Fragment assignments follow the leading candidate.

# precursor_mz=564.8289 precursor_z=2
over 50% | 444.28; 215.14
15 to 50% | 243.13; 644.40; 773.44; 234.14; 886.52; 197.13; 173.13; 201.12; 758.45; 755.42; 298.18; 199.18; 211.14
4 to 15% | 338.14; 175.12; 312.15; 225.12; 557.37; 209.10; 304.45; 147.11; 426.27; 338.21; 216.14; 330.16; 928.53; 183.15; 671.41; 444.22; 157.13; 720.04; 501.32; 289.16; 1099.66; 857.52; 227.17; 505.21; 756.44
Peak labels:
| m/z | ion |
|---|---|
| 147.11 | y(1) |
| 234.14 | y(2) |
| 444.28 | y(4) |
| 557.37 | y(5) |
| 644.40 | y(6) |
| 773.44 | y(7) |
| 886.52 | y(8) |
| 243.13 | b(2) |
| 426.27 | y(4)-H2O |
| 755.42 | y(7)-H2O |
| 225.12 | b(2)-H2O |
| 338.21 | b(3)-H2O |
| 215.14 | a(2) |
| 173.13 | int SL-CO |
| 183.15 | int LP-CO |
| 199.18 | int LL-CO |
| 201.12 | int SL |
| 211.14 | int LP |
| 227.17 | int LL |
| 298.18 | int SLP |
| 312.15 | int LES-H2O |
| 330.16 | int LES |
Proposed sequence: ELLESLPLSK
How sure: very high
Mods: none; Share of listed intensity explained: 77%; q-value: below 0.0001; Source protein: Cell division cycle protein 16 homolog (CDC16, Q13042); Residues: 183-192; Organism: Homo sapiens; Precursor neutral mass: 1127.643 Da; Order taken from the database: E1-L2, P7-L8

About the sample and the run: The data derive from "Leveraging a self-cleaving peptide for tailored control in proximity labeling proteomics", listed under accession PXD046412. The sample analysed here came from Homo sapiens. Experimental condition: material: cells; extract: streptavidin pull-down of biotinylated proteins. Digest: trypsin. The spectra were recorded on Q Exactive HF. Fragments with a clear isotope pattern were recalculated as singly charged ions.